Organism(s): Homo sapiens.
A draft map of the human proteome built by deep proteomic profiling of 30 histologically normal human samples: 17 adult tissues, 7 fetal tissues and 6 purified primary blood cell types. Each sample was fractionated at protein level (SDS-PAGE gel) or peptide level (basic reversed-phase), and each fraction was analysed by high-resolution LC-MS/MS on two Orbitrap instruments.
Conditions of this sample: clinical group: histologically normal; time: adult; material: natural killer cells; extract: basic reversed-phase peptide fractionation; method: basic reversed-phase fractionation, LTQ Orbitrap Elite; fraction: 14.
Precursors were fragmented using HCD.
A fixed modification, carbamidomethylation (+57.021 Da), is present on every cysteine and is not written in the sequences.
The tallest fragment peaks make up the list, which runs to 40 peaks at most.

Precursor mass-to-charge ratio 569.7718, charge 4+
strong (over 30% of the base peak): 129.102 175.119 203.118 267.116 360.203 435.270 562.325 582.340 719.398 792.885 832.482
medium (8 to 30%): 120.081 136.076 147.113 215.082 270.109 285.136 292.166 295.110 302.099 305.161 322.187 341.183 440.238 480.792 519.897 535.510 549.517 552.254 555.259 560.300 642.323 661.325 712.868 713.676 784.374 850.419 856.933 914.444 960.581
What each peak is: 719.40 [y5], 582.34 [y4], 832.48 [y6], 267.12 [a2], 360.20 [y5 2+], 792.89 [y12 2+], 562.33 [y8 2+], 435.27 [y3], 175.12 [y1], 712.87 [y11 2+], 120.08 [imm F], 295.11 [b2], 661.33 [y16 3+], 322.19 [y2], 784.37 [y12-NH3 2+], 136.08 [imm Y], 960.58 [y7], 642.32 [y15 3+], 270.11 [internal GPD], 856.93 [y13 2+], 305.16 [y2-NH3], 914.44 [y14 2+], 285.14 [internal HF], 302.10 [internal GED], 341.18 [internal PDK], 519.90 [b13 3+], 480.79 [y7 2+], 292.17 [internal YK]
Putative peptide: M[Oxidation]FGPDKCGEDYKLHFIFR
Chance of being right: 0.99
Chemical formula: C104H150N26O28S2 | Calculated monoisotopic mass: 2275.0554 Da | Precursor error: +1.2 ppm | Matched intensity: 75% | Bonds covered: 14 of 17 | Residues the ladder does not order: M1-F2, G8-D10